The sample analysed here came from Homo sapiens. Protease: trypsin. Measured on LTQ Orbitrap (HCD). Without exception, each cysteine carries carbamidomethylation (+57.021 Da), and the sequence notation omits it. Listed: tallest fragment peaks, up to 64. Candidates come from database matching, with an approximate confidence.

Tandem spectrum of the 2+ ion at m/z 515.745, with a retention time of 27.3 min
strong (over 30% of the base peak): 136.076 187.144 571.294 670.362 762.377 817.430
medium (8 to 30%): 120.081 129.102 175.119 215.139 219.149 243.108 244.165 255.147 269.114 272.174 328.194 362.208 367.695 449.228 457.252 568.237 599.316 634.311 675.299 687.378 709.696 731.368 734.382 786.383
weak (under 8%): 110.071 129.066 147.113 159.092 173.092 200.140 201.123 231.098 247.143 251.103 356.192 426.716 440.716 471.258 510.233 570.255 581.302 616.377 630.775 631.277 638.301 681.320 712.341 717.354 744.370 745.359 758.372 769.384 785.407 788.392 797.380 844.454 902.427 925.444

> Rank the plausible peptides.
GANLKDYYS
Estimated confidence: very strong, 99%

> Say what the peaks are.
y2 = 269.114; y5 = 675.299; y6 = 788.392; y7 = 902.427; b2 = 129.066; b3 = 243.108; b4 = 356.192; b6 = 599.316; b7 = 762.377; b8 = 925.444; y2-18 = 251.103; b6-18 = 581.302; b7-18 = 744.370; b7-17 = 745.359; a7 = 734.382; NLKD internal = 471.258; KDYY internal = 570.255; immonium Y = 136.076

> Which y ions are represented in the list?
y2, y5, y6 and y7.

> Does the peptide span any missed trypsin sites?
1 skipped, after K5.